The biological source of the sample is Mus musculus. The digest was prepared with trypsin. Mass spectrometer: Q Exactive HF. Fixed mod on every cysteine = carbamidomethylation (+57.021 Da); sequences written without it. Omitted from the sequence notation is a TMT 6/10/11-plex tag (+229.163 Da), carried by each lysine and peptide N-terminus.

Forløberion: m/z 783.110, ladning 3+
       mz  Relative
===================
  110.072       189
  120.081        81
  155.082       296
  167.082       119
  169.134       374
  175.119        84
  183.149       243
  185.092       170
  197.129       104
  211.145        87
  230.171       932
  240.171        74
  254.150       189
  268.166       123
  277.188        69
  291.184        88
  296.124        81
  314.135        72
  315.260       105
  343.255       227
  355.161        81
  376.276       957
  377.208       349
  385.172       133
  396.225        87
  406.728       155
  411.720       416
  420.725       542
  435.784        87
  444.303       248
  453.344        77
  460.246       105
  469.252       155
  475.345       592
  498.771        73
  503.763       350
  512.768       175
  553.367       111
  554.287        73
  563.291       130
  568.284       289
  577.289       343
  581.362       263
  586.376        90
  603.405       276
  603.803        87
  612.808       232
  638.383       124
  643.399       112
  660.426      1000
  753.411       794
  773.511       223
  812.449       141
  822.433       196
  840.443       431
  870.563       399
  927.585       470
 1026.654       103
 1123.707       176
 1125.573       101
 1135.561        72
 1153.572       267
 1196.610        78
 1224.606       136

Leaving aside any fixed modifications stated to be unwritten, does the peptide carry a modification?
None to report.

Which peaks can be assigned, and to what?
imm H = 110.072 | int(GP) = 155.082 | int(SP-H2O) = 167.082 | int(PV-CO) = 169.134 | int(PL-CO) = 183.149 | int(SP) = 185.092 | int(PV) = 197.129 | int(PL) = 211.145 | whole tag = 230.171 | int(PVG) = 254.150 | int(APV) = 268.166 | b3²⁺ = 291.184 | int(PSE-H2O) = 296.124 | int(PSE) = 314.135 | a1 = 315.260 | b1 = 343.255 | y1 = 376.276 | b5²⁺ = 377.208 | int(PSEA) = 385.172 | int(PLGQ) = 396.225 | b6-H2O²⁺ = 411.720 | b6²⁺ = 420.725 | y6²⁺ = 435.784 | b2 = 444.303 | b7-H2O²⁺ = 460.246 | b7²⁺ = 469.252 | y2 = 475.345 | b8-H2O²⁺ = 503.763 | b8²⁺ = 512.768 | a3 = 553.367 | b9-H2O²⁺ = 568.284 | b9²⁺ = 577.289 | b3 = 581.362 | y3-NH3 = 586.376 | y3 = 603.405 | b10-H2O²⁺ = 603.803 | b10²⁺ = 612.808 | b4 = 638.383 | y4-NH3 = 643.399 | y4 = 660.426 | b5 = 753.411 | y5 = 773.511 | a6 = 812.449 | b6-H2O = 822.433 | b6 = 840.443 | y6 = 870.563 | y7 = 927.585 | y8 = 1026.654 | y9 = 1123.707 | a9 = 1125.573 | b9-H2O = 1135.561 | b9 = 1153.572 | a10 = 1196.610 | b10 = 1224.606

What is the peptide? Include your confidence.
LTHGDSPSEAPVGPLGQVK
Confidence in the match: 0.99

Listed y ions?
y1, y2, y3, y4, y5, y6, y7, y8 and y9.

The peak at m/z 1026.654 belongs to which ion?
Peak at m/z 1026.654, assigned y8: the last 8 residues (VGPLGQVK), charge 1+.